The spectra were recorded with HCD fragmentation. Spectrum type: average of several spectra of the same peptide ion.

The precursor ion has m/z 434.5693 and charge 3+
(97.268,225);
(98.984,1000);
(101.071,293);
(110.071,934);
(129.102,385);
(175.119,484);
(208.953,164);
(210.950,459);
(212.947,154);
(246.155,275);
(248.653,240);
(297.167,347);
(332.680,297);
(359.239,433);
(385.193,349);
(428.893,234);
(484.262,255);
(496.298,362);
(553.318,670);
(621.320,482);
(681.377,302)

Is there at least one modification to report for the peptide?
Modifications to report: none.

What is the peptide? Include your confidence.
NNRVHQGHLAR
Estimated probability: 99%
Other possibilities: none found

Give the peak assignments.
175.119 y1
246.155 y2
359.239 y3
496.298 y4
248.653 y4^2
553.318 y5
681.377 y6
385.193 b3
484.262 b4
621.320 b5
332.680 y6-NH3^2
428.893 parent-NH3^3
101.071 imm. Q
110.071 imm. H

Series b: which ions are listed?
b3, b4 and b5.